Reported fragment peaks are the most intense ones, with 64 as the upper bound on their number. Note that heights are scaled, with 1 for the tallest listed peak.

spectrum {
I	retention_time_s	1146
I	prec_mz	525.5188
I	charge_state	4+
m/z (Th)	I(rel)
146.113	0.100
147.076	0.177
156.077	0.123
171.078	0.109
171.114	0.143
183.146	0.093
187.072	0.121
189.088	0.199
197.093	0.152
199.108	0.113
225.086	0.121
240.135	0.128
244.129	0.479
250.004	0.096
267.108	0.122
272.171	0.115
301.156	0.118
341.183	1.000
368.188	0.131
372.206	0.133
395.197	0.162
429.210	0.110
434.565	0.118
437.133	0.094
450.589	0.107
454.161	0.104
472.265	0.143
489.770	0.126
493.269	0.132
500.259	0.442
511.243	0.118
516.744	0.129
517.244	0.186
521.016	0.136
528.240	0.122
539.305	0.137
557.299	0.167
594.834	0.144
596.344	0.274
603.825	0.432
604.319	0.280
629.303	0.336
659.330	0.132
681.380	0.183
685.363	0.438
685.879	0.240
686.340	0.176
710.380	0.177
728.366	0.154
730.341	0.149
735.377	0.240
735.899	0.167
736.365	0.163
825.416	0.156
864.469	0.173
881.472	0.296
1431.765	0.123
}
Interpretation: TRNQETYETLKHEKPPQ
Chance of being right: 0.99
Lower-ranked matches: none close
Mods: none
Chemical formula: C90H143N27O31
Precursor error: +0.8 ppm
Bonds covered: 10 of 16
Precursor neutral mass: 2098.046 Da
Explained peaks:
y1: 147.076
y2: 244.129
internal HE: 267.108
y3: 341.183
y6²⁺: 368.188
b3: 372.206
internal KHE: 395.197
a4: 472.265
b4: 500.259
precursor-H2O⁴⁺: 521.016
y9²⁺: 539.305
y10-H2O²⁺: 594.834
y10²⁺: 603.825
y10²⁺ 13C: 604.319
b5: 629.303
y11²⁺: 685.363
b6: 730.341
y6: 735.377
y12²⁺: 735.899

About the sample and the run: Sample from Homo sapiens. Healthy donors gave serum before a meal and 3, 5, 7 and 9 h after a meal to follow how microbiota-derived (non-human) peptides in the bloodstream change over time after food intake. Serum peptidomes were searched against a combined human and human-microbiota protein database. Sample conditions: material: blood serum; clinical group: healthy; extract: endogenous peptides (below 10 kDa ultrafiltrate, C18 desalted). No protease digestion was performed before the peptides were measured. The mass spectrometer was Q Exactive HF.